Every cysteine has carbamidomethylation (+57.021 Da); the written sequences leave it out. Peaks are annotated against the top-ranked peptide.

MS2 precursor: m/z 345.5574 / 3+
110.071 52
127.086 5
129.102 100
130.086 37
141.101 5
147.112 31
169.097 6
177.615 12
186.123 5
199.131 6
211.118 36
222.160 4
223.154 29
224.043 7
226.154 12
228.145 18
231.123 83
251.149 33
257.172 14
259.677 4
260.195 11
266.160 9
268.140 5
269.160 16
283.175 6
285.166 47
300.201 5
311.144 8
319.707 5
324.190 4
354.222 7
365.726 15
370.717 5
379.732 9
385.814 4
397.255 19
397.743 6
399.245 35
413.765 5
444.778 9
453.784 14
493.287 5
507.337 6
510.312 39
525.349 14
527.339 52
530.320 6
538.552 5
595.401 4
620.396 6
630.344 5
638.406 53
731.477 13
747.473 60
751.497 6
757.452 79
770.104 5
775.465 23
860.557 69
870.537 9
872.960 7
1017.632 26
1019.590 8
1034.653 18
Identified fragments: 147.112 [y1] | 260.195 [y2] | 397.255 [y3] | 199.131 [y3 2+] | 525.349 [y4] | 228.145 [b2] | 285.166 [b3] | 510.312 [b5] | 638.406 [b6] | 319.707 [b6 2+] | 775.465 [b7] | 444.778 [b8 2+] | 129.102 [y1-H2O] | 130.086 [y1-NH3] | 507.337 [y4-H2O] | 211.118 [b2-NH3] | 268.140 [b3-NH3] | 493.287 [b5-NH3] | 620.396 [b6-H2O] | 757.452 [b7-H2O] | 870.537 [b8-H2O] | 257.172 [a3] | 747.473 [a7] | 1034.653 [prec] | 223.154 [int(HL-CO)] | 226.154 [int(PK)] | 251.149 [int(HL)] | 266.160 [int(KH)] | 283.175 [int(GPK)] | 110.071 [H immonium]
Top candidate: ARGPKKHLK (prob. 0.99)
Mods: none
Mass error: -0.5 ppm

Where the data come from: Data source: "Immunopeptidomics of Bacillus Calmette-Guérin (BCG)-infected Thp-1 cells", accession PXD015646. Sample details: organism: Homo sapiens infected with Mycobacterium bovis BCG; strain: THP-1; material: macrophage-like cells (PMA-differentiated); treatment: infection with BCG-GFP; extract: HLA class I-bound peptides (W6/32 immunoprecipitation); fraction: pooled odd HPLC fractions. Note that the peptides were measured with no protease digestion. The experiment used Orbitrap Fusion Lumos as its mass spectrometer.